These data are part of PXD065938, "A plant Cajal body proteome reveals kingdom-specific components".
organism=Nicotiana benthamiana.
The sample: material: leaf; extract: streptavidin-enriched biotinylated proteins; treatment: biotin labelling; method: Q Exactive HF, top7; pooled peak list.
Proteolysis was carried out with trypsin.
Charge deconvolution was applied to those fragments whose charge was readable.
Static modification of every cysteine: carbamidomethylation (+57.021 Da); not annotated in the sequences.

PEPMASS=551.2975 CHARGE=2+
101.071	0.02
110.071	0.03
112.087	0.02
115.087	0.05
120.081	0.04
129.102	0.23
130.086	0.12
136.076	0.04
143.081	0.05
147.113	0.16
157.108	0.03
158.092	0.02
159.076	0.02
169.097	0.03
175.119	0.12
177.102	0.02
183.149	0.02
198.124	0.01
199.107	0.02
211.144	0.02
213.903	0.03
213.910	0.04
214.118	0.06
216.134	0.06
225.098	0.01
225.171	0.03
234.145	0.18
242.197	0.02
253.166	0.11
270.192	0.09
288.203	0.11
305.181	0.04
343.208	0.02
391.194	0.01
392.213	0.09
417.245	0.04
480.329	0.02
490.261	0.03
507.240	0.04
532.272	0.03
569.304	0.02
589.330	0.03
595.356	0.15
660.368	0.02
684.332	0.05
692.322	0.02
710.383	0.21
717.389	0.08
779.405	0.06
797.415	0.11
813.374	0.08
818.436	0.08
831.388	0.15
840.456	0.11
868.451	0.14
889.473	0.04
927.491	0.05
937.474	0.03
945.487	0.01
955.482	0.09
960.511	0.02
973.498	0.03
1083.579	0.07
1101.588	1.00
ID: RIPIDDSASK
Certainty: 99%
Next best: none
PTMs: none
Calculated monoisotopic mass: 1100.5826 Da
Precursor error: -1.9 ppm
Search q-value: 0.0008
Residues whose order the peaks leave open: P3-I4
Interpreted peaks: [(112.087, "imm. R-NH3"), (129.102, "y1-H2O"), (130.086, "y1-NH3"), (147.113, "y1"), (216.134, "y2-H2O"), (234.145, "y2"), (242.197, "a2"), (253.166, "b2-NH3"), (270.192, "b2"), (305.181, "y3"), (392.213, "y4"), (480.329, "b4"), (507.240, "y5"), (595.356, "b5"), (710.383, "b6"), (779.405, "b7-H2O"), (797.415, "b7"), (840.456, "a8"), (868.451, "b8"), (927.491, "a9"), (937.474, "b9-H2O"), (945.487, "y9"), (955.482, "b9"), (1101.588, "precursor")]